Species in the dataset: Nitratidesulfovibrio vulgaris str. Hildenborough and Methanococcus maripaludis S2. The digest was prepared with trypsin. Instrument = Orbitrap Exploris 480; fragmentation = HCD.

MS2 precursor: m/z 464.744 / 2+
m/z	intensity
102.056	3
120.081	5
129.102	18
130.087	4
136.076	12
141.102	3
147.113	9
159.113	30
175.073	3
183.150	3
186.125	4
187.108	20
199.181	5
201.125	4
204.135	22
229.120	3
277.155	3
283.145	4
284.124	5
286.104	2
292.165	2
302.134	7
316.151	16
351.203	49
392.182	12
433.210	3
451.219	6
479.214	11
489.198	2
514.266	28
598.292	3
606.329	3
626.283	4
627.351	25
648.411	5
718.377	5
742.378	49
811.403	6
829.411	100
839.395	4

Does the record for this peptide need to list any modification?
No, none.

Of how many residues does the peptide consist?
Number of residues: 8.

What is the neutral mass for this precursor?
927.473 Da [(m/z − 1.00728) × 2].

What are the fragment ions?
mz,ion
120.08,Imm-F
129.10,y1-H2O
130.09,y1-NH3
136.08,Imm-Y
147.11,y1
159.11,a2
186.13,y2-H2O
187.11,b2
201.13,DL-CO internal
204.14,y2
229.12,DL internal
277.16,LY internal
284.12,b3-H2O
302.13,b3
316.15,SDL internal
351.20,y3
392.18,DLY internal
479.21,SDLY internal
514.27,y4
627.35,y5
742.38,y6
811.40,y7-H2O
829.41,y7

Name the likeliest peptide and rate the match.
VSDLYFGK (0.99)

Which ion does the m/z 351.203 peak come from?
The peak at m/z 351.203 comes from y3, that is, the last 3 residues (FGK), charge 1+.

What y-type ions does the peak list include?
y1, y2, y3, y4, y5, y6 and y7.

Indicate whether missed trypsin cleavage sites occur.
Missed cleavages: none.